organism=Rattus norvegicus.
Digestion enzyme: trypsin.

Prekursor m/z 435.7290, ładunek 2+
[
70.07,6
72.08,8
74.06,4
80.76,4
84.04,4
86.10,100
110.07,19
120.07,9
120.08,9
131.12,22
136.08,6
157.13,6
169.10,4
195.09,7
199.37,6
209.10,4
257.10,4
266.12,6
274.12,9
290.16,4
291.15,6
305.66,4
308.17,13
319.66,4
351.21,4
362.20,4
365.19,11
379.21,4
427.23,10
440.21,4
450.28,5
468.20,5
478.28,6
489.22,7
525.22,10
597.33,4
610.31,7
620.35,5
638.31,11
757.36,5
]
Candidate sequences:
#1 LC(cam)VAHGIT (very strong, 98%)
Mods: carbamidomethylation on C2
Molecular formula: C37H63N11O11S
Mass error: +0.6 ppm
Matched intensity: 67%
Cleavages seen: 6 of 7
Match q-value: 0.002
Measured neutral mass: 869.443 Da
Specificity: one end was not made by the enzyme
Order not fixed by the main ion series: V3-A4
Ions assigned:
[
70.07,6 (?)
72.08,8 (immonium V)
74.06,4 (immonium T)
80.76,4 (?)
84.04,4 (?)
86.10,100 (immonium L/I)
110.07,19 (immonium H)
120.07,9 (y1)
120.08,9 (?)
131.12,22 (?)
136.08,6 (?)
157.13,6 (?)
169.10,4 (?)
195.09,7 (HG internal)
199.37,6 (?)
209.10,4 (AH internal)
257.10,4 (?)
266.12,6 (AHG internal)
274.12,9 (b2)
290.16,4 (?)
291.15,6 (b5^2+)
305.66,4 (?)
308.17,13 (VAH internal)
319.66,4 (b6^2+)
351.21,4 (?)
362.20,4 (?)
365.19,11 (VAHG internal)
379.21,4 (AHGI internal)
427.23,10 (y4)
440.21,4 (?)
450.28,5 (?)
468.20,5 (C(cam)VAH internal)
478.28,6 (?)
489.22,7 (?)
525.22,10 (?)
597.33,4 (y6)
610.31,7 (a6)
620.35,5 (?)
638.31,11 (b6)
757.36,5 (y7)
]